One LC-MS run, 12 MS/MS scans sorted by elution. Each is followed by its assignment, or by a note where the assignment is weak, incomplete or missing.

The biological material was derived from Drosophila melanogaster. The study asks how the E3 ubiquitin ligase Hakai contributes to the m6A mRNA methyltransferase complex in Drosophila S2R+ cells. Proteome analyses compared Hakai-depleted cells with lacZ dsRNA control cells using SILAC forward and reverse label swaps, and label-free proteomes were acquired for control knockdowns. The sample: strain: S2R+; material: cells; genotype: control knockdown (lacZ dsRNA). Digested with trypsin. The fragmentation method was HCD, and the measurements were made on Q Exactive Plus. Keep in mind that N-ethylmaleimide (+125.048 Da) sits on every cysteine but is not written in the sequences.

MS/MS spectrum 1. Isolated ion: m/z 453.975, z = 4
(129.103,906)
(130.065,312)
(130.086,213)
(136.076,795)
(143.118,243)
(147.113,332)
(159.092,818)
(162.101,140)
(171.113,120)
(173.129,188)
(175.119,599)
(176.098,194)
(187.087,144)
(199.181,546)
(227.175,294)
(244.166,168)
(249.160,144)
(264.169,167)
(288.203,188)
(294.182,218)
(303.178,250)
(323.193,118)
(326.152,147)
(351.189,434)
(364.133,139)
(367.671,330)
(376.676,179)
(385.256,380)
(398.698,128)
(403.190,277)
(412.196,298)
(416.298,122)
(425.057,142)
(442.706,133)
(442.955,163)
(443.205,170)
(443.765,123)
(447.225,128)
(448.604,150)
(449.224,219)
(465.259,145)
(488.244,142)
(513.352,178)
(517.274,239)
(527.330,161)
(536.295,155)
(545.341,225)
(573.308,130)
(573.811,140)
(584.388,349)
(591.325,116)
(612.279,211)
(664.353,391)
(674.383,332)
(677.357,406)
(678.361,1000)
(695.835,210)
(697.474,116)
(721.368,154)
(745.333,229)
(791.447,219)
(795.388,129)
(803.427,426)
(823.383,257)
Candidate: RGHAGGDTAWEEEKLR with an M+1 precursor
Confidence: high
Intensity explained: 35%; Neutral mass: 1811.871 Da (M+1 peak)
Fragment annotation: [(159.092, "immonium W"), (175.119, "y1"), (176.098, "b3^2"), (264.169, "y4-H2O^2"), (288.203, "y2"), (323.193, "a3"), (326.152, "b7^2"), (351.189, "b3"), (367.671, "b8-H2O^2"), (376.676, "b8^2"), (403.190, "b9-H2O^2"), (412.196, "b9^2"), (416.298, "y3"), (449.224, "p-H2O^4"), (527.330, "y4-H2O"), (545.341, "y4"), (674.383, "y5"), (695.835, "y12^2"), (795.388, "a9"), (803.427, "y6"), (823.383, "b9")]

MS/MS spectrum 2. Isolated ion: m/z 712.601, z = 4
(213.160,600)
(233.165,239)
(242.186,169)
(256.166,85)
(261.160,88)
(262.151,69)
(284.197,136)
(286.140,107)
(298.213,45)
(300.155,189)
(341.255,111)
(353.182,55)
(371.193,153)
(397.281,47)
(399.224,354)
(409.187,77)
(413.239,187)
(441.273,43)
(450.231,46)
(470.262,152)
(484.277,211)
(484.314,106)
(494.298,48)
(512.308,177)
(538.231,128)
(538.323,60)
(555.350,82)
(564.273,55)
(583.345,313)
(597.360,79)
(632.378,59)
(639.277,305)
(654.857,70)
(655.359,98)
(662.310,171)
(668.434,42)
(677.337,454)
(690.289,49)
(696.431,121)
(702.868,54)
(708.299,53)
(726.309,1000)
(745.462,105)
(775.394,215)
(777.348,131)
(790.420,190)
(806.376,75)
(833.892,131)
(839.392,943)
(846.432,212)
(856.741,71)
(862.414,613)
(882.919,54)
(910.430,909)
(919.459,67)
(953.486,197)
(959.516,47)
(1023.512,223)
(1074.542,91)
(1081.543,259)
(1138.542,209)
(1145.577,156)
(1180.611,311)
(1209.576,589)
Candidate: FLPCNSHHIREPEQLLQNNSTSR with an M+2 precursor
Confidence: medium
Neutral mass: 2846.375 Da (M+2 peak)
Fragment annotation: [(233.165, "a2"), (261.160, "b2"), (262.151, "y2"), (450.231, "y4"), (564.273, "y5"), (806.376, "y7"), (862.414, "y21^3"), (919.459, "y8")]

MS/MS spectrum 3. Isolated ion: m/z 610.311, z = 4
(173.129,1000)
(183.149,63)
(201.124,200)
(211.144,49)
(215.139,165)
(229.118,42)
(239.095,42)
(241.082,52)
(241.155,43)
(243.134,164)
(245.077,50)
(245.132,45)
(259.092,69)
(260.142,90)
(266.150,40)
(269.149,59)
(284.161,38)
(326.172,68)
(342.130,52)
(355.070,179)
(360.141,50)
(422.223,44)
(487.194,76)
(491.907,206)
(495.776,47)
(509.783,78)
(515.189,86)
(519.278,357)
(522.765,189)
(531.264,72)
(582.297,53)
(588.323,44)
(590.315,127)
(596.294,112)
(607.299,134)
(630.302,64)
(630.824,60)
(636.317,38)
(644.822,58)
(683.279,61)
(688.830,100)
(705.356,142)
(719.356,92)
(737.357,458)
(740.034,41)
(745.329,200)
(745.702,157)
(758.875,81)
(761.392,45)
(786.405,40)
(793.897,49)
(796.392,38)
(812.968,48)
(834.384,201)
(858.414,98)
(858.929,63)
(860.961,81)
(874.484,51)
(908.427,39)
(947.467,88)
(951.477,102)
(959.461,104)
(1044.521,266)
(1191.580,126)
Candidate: SIFDDHPAPKPSVPLDEAPSTSK with an M+3 precursor
Confidence: fairly high
Intensity explained: 49%; Neutral mass: 2437.215 Da (M+3 peak)
Fragment annotation: [(173.129, "a2"), (183.149, "internal PL-CO"), (201.124, "b2"), (211.144, "internal PL"), (229.118, "internal LD"), (245.077, "internal DE"), (260.142, "y5^2"), (266.150, "internal PAP"), (284.161, "internal PSV"), (326.172, "internal PLD"), (422.223, "y4"), (515.189, "internal FDDH"), (519.278, "y5"), (522.765, "y10^2"), (590.315, "y6"), (607.299, "y12-NH3^2"), (719.356, "y7"), (745.702, "y21^3"), (834.384, "y8"), (858.929, "b16^2"), (860.961, "y17^2"), (947.467, "y9"), (1044.521, "y10")]

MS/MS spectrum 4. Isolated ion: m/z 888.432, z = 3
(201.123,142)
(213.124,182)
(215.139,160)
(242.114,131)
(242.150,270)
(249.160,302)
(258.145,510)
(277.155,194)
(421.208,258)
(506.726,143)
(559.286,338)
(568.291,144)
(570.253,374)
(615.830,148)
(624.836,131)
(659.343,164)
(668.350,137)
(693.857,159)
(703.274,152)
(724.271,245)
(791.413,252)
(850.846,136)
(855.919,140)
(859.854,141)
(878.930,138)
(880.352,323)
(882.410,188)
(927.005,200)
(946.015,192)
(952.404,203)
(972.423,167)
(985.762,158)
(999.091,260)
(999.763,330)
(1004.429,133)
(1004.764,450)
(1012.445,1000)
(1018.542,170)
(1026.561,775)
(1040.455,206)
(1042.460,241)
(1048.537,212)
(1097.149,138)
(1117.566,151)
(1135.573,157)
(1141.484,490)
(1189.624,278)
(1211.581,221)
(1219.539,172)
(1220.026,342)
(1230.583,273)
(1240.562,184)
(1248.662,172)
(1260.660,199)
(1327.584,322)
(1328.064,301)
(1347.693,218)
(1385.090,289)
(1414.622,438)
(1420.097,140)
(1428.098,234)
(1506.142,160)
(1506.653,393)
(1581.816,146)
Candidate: KHPDAVVETASLSSVEPCDVYYK with an M+1 precursor
Confidence: fairly high
Intensity explained: 30%; Neutral mass: 2662.274 Da (M+1 peak)
Fragment annotation: [(506.726, "y7^2"), (559.286, "b11-H2O^2"), (568.291, "b11^2"), (615.830, "b12-H2O^2"), (624.836, "b12^2"), (659.343, "b13-H2O^2"), (668.350, "b13^2"), (703.274, "internal PCDVY"), (882.410, "p-NH3^3"), (1012.445, "y7"), (1048.537, "b10"), (1117.566, "b11-H2O"), (1135.573, "b11"), (1141.484, "y8"), (1240.562, "y9"), (1248.662, "b12"), (1327.584, "y10"), (1414.622, "y11")]

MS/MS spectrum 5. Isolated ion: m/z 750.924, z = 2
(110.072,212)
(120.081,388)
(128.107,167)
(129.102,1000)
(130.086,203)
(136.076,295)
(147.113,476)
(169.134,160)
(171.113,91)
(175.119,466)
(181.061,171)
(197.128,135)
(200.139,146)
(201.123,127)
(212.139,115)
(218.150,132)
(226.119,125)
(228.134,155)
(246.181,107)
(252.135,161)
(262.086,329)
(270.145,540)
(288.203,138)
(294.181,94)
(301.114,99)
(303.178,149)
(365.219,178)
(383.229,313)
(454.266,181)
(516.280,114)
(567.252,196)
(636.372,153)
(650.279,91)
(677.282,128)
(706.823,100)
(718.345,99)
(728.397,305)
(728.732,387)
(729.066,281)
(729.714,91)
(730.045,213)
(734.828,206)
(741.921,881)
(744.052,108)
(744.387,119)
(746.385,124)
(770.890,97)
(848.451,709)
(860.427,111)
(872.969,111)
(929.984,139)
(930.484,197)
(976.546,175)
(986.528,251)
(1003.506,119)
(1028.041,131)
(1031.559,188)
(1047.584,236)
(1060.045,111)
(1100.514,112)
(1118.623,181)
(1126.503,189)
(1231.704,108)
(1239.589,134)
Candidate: (+42.01)-LNLAAKPDVGSFVK
Confidence: fairly high
Intensity explained: 45%; Neutral mass: 1499.833 Da
Fragment annotation: [(120.081, "immonium F"), (128.107, "a1"), (129.102, "y1-H2O"), (130.086, "y1-NH3"), (147.113, "y1"), (246.181, "y2"), (252.135, "b2-H2O"), (270.145, "b2"), (365.219, "b3-H2O"), (383.229, "b3"), (454.266, "b4"), (636.372, "y6"), (741.921, "p-H2O^2"), (848.451, "y8"), (976.546, "y9"), (1047.584, "y10"), (1118.623, "y11"), (1231.704, "y12")]

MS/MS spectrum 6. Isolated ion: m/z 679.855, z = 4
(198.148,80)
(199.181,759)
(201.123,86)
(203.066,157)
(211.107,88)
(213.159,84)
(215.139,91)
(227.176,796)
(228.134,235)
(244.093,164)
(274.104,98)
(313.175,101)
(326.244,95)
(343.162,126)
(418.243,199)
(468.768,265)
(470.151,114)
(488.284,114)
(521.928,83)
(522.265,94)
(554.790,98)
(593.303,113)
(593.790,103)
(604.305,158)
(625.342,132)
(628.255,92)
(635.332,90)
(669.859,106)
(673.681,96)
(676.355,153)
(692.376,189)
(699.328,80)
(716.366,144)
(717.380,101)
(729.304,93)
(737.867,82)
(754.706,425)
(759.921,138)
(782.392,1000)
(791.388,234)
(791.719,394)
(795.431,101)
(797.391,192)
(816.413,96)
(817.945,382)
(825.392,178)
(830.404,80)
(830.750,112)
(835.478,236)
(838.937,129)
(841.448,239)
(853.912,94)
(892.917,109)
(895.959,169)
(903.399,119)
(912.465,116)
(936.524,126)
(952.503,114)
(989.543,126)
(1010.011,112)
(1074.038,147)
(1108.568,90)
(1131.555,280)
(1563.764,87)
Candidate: LLVQDGADLNIPDKDGDTPLHEALR with an M+1 precursor
Confidence: high
Intensity explained: 64%; Neutral mass: 2715.391 Da (M+1 peak)
Fragment annotation: [(199.181, "a2"), (213.159, "internal LV"), (227.176, "b2"), (228.134, "internal VQ"), (244.093, "internal QD"), (274.104, "internal GDT"), (313.175, "y5^2"), (326.244, "b3"), (343.162, "internal VQD"), (418.243, "y7^2"), (468.768, "y8^2"), (488.284, "y4"), (521.928, "y14^3"), (522.265, "y14^3 M+1"), (554.790, "y10^2"), (625.342, "y5"), (628.255, "internal PDKDGD"), (635.332, "y17^3"), (673.681, "y18^3"), (676.355, "y12^2"), (716.366, "y20^3"), (754.706, "y21^3"), (782.392, "y14^2"), (797.391, "y22^3"), (830.404, "y23^3"), (835.478, "y7"), (838.937, "y15^2"), (895.959, "y16^2"), (936.524, "y8"), (952.503, "y17^2"), (1010.011, "y18^2"), (1074.038, "y20^2"), (1108.568, "y10"), (1131.555, "y21^2"), (1563.764, "y14")]

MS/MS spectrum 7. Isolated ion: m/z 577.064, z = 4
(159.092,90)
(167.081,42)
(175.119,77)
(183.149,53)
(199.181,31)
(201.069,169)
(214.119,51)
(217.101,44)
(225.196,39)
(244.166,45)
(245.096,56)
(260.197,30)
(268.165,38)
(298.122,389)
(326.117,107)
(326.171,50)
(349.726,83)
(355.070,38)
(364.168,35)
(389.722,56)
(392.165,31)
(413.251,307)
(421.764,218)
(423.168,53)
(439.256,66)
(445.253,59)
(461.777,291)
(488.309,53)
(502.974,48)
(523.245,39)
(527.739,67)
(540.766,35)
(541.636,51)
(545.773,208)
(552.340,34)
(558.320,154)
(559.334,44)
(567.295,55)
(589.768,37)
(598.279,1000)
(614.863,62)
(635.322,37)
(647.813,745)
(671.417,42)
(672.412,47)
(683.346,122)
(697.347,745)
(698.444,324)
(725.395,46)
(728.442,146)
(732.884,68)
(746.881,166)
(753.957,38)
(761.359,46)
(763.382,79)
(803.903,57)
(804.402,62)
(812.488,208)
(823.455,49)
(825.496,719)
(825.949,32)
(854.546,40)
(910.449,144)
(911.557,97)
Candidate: RRQEPSYYDVVVNPIDLLK with an M+1 precursor
Confidence: fairly high
Intensity explained: 45%; Neutral mass: 2304.227 Da (M+1 peak)
Fragment annotation: [(214.119, "internal VN"), (260.197, "y2"), (326.171, "internal PID"), (349.726, "y6^2"), (439.256, "internal PIDL"), (488.309, "y4"), (540.766, "b8^2"), (552.340, "internal PIDLL"), (589.768, "b9-NH3^2"), (598.279, "b9^2"), (647.813, "b10^2"), (697.347, "b11^2"), (698.444, "y6"), (746.881, "b12^2"), (803.903, "b13^2"), (804.402, "b13^2 M+1"), (812.488, "y7"), (911.557, "y8")]

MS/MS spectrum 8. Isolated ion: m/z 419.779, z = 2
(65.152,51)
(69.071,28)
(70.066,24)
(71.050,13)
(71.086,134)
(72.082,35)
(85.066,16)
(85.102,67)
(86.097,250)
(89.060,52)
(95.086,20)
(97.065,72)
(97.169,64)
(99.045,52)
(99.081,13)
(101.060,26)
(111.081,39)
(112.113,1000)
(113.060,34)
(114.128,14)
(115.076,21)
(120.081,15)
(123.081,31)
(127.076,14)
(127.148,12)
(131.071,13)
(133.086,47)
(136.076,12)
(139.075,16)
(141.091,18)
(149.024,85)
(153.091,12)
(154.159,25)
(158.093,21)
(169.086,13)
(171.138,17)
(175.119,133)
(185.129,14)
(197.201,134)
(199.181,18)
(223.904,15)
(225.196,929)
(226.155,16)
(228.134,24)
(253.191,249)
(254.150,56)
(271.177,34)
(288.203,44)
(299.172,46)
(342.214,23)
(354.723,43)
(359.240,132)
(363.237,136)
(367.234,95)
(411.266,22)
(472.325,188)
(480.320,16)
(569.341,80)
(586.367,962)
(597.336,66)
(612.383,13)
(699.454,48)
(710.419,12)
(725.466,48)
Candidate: (+26.02)-ILNLALR
Confidence: medium
Neutral mass: 837.543 Da
Fragment annotation: [(86.097, "immonium L/I"), (112.113, "a1"), (158.093, "y1-NH3"), (175.119, "y1"), (185.129, "internal LA"), (225.196, "a2"), (228.134, "internal LN"), (253.191, "b2"), (271.177, "y2-NH3"), (288.203, "y2"), (299.172, "internal NLA"), (342.214, "y3-NH3"), (359.240, "y3"), (367.234, "b3"), (411.266, "p-NH3^2"), (472.325, "y4"), (480.320, "b4"), (569.341, "y5-NH3"), (586.367, "y5"), (699.454, "y6")]

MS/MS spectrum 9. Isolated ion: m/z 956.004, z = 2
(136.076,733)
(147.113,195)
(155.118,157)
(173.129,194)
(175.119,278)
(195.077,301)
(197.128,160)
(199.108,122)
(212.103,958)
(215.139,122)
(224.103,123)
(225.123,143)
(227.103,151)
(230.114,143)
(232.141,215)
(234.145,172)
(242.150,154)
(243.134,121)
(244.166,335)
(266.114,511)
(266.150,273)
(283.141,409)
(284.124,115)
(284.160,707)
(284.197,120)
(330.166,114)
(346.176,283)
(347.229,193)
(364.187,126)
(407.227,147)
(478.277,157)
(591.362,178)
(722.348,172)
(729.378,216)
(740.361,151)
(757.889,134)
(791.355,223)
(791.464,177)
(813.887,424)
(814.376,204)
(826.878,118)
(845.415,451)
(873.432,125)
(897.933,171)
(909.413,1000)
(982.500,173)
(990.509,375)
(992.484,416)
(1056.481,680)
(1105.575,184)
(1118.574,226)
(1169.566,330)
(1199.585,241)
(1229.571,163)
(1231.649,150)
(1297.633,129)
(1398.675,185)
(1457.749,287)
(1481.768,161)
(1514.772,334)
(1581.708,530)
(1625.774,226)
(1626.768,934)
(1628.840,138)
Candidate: (+42.01)-LQLGPELQGDTEQILSK
Confidence: medium
Neutral mass: 1909.993 Da
Fragment annotation: [(147.113, "y1"), (234.145, "y2"), (266.150, "b2-H2O"), (284.160, "b2"), (347.229, "y3"), (729.378, "y13^2"), (757.889, "y14^2"), (990.509, "y9"), (1118.574, "y10"), (1231.649, "y11"), (1457.749, "y13"), (1514.772, "y14")]

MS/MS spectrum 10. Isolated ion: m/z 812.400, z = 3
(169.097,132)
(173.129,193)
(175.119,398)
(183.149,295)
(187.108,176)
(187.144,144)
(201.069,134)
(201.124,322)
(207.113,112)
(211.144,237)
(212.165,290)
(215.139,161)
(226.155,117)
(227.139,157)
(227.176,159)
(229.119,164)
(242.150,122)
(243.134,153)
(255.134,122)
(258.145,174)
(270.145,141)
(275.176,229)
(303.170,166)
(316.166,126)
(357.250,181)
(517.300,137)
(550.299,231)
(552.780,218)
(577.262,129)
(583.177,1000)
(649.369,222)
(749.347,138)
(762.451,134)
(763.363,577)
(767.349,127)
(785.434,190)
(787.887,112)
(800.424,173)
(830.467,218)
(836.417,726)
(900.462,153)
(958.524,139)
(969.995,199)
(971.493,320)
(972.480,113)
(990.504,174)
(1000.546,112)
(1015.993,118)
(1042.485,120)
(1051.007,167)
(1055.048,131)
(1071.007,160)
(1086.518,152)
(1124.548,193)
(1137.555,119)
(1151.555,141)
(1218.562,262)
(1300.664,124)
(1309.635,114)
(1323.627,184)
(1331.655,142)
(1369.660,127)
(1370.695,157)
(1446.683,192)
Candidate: VSFADKDPKDICCLVFVER with an M+1 precursor
Confidence: high
Intensity explained: 36%; Neutral mass: 2434.178 Da (M+1 peak)
Fragment annotation: [(169.097, "b2-H2O"), (175.119, "y1"), (187.108, "b2"), (316.166, "b3-H2O"), (550.299, "y4"), (649.369, "y5"), (762.451, "y6"), (763.363, "b7"), (787.887, "y11^2"), (836.417, "y12^2"), (971.493, "b9-NH3"), (990.504, "y7"), (1042.485, "y16-NH3^2"), (1051.007, "y16^2"), (1086.518, "b10-NH3"), (1124.548, "y17^2"), (1218.562, "y8"), (1331.655, "y9"), (1446.683, "y10")]

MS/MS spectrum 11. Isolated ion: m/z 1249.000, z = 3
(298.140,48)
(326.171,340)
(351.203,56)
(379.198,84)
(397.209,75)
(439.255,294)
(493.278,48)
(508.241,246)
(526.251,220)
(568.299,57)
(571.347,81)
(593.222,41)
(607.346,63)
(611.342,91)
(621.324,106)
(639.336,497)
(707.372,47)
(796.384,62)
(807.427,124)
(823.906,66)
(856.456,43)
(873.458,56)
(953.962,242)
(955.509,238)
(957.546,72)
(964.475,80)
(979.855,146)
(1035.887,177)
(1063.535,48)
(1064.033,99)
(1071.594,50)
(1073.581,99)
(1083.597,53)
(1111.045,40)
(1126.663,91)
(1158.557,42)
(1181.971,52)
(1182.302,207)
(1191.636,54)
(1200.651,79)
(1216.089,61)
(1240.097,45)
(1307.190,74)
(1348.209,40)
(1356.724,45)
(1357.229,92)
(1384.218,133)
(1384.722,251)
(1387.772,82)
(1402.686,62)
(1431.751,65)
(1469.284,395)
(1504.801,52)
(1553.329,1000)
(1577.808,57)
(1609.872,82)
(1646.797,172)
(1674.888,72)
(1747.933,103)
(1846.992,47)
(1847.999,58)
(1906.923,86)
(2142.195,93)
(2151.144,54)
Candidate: EAPVELPAPQVDVEQPVVVATTSPVHVPTADVVEPK with an M+1 precursor
Confidence: fairly high
Intensity explained: 64%; Neutral mass: 3743.978 Da (M+1 peak)
Fragment annotation: [(298.140, "b3"), (326.171, "internal PVE"), (379.198, "b4-H2O"), (397.209, "b4"), (439.255, "internal PVEL"), (493.278, "internal PAPQV"), (508.241, "b5-H2O"), (526.251, "b5"), (571.347, "y5"), (607.346, "internal PVELPA"), (611.342, "a6"), (621.324, "b6-H2O"), (639.336, "b6"), (807.427, "b8"), (955.509, "y9"), (1071.594, "y21^2"), (1181.971, "y34^3"), (1182.302, "y34^3 M+1"), (1191.636, "y11"), (1307.190, "y25^2"), (1348.209, "y26-NH3^2"), (1356.724, "y26^2"), (1357.229, "y26^2 M+1"), (1469.284, "y28^2"), (1504.801, "y29^2"), (1553.329, "y30^2"), (1609.872, "y31^2"), (1747.933, "y17"), (1846.992, "y18"), (1847.999, "y18 M+1"), (2142.195, "y21"), (2151.144, "b21-H2O")]

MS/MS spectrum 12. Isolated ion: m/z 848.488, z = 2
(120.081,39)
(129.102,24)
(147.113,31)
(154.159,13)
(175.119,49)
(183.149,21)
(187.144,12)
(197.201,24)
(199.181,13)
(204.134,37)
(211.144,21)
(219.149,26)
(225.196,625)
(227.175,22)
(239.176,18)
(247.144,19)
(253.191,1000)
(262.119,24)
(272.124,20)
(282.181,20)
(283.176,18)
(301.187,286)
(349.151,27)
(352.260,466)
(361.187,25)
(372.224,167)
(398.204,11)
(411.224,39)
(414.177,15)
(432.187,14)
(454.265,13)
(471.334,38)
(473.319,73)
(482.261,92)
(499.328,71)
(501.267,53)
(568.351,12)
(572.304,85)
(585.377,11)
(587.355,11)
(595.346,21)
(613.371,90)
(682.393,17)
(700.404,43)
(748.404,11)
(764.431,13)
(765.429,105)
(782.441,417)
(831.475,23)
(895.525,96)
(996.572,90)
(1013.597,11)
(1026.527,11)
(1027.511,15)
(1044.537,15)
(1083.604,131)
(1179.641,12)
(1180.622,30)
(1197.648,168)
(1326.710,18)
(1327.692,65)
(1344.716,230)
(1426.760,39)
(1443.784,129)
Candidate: (+26.02)-LLVFNSTLPIAEAPGK
Confidence: fairly high
Intensity explained: 90%; Neutral mass: 1694.961 Da
Fragment annotation: [(120.081, "immonium F"), (129.102, "y1-H2O"), (147.113, "y1"), (183.149, "internal LP-CO"), (204.134, "y2"), (211.144, "internal LP"), (219.149, "internal VF-CO"), (225.196, "a2"), (247.144, "internal VF"), (253.191, "b2"), (262.119, "internal FN"), (272.124, "internal AEA"), (282.181, "internal PIA"), (283.176, "y3-H2O"), (301.187, "y3"), (349.151, "internal FNS"), (352.260, "b3"), (361.187, "internal VFN"), (372.224, "y4"), (411.224, "internal PIAE"), (471.334, "a4"), (482.261, "internal PIAEA"), (499.328, "b4"), (501.267, "y5"), (572.304, "y6"), (585.377, "a5"), (613.371, "b5"), (682.393, "b6-H2O"), (700.404, "b6"), (764.431, "y8-H2O"), (782.441, "y8"), (895.525, "y9"), (996.572, "y10"), (1083.604, "y11"), (1179.641, "y12-H2O"), (1180.622, "y12-NH3"), (1197.648, "y12"), (1326.710, "y13-H2O"), (1327.692, "y13-NH3"), (1344.716, "y13"), (1426.760, "y14-NH3"), (1443.784, "y14")]